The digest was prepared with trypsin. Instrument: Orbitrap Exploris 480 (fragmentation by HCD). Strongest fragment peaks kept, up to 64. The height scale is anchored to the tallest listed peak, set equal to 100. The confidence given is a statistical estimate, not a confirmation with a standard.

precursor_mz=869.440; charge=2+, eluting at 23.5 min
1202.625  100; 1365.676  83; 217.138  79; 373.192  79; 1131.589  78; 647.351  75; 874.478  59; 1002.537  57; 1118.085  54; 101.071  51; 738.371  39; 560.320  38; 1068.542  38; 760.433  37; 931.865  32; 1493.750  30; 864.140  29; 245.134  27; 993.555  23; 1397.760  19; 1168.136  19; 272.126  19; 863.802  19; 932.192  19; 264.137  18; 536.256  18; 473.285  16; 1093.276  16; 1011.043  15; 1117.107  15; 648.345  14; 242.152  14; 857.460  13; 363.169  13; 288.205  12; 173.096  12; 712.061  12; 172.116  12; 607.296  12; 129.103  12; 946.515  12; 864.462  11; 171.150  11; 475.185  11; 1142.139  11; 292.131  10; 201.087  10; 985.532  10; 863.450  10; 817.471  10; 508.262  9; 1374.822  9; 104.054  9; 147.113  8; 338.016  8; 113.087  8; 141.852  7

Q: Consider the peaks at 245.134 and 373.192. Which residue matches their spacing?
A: The match is glutamine (Q): gap 128.058, residue mass 128.059.

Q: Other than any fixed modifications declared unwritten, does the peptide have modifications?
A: No, none to report.

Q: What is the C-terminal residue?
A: Leucine or isoleucine (L/I)

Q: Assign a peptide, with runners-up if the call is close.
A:
  MIQYAEQNLSSGQRI	firm

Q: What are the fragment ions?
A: 288.205 is y2; 473.285 is y4; 560.320 is y5; 647.351 is y6; 760.433 is y7; 874.478 is y8; 1002.537 is y9; 1131.589 is y10; 1202.625 is y11; 1365.676 is y12; 1493.750 is y13; 245.134 is b2; 373.192 is b3; 536.256 is b4; 607.296 is b5; 857.460 is y8-NH3; 738.371 is y13-H2O(2+); 217.138 is a2; 508.262 is a4; 201.087 is AE internal; 242.152 is IQ internal; 264.137 is QY-CO internal; 292.131 is QY internal; 363.169 is QYA internal; 101.071 is immonium Q; 104.054 is immonium M

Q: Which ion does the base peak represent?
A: For m/z 1202.625, the assignment is y11: the last 11 residues (AEQNLSSGQRI), charge 1+.

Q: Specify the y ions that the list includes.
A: y2, y4, y5, y6, y7, y8, y9, y10, y11, y12 and y13.